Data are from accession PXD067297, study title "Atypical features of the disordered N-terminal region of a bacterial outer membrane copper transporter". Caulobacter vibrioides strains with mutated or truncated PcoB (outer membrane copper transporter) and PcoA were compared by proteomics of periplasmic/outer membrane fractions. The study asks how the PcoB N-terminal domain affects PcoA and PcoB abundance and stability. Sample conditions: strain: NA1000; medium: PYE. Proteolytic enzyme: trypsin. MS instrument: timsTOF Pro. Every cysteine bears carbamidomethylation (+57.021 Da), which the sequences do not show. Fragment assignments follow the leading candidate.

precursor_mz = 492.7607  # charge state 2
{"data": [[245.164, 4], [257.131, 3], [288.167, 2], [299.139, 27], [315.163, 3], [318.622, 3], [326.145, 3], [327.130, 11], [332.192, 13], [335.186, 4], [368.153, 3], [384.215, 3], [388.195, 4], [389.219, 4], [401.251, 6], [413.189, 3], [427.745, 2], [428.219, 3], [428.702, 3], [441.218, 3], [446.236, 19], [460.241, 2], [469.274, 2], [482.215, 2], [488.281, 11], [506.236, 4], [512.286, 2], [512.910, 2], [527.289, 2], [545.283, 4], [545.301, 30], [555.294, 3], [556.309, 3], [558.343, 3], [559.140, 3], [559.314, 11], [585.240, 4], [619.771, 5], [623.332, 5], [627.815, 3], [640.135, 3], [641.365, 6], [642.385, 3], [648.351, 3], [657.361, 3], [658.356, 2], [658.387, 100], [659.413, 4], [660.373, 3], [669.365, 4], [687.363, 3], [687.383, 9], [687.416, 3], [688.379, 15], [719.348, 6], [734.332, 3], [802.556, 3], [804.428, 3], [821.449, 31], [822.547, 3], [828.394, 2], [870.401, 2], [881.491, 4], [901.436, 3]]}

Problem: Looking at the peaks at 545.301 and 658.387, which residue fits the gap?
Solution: It works out to 113.086, which fits leucine or isoleucine (L/I) (residue mass 113.084).

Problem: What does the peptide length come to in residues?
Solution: The peptide has 8 residues.

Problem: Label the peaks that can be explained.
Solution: y(3)+ +GQK = 332.192, y(4)+ +N = 446.236, y(5)+ +V = 545.301, y(6)+ +L = 658.387, y(7)+ +Y = 821.449, b(2)+ +YY = 327.130, y(3)-NH3+ = 315.163, y(6)-NH3+ = 641.365, y(7)-NH3+ = 804.428, a(2)+ = 299.139

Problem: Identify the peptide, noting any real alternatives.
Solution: YYLVNGQK
How sure: 0.99

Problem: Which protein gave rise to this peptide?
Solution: Acyl-CoA dehydrogenase (CCNA_01368, A0A0H3C7R5), residues 155 to 162.

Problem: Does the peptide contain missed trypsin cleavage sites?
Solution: The peptide contains none.

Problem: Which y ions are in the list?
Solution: y3, y4, y5, y6 and y7.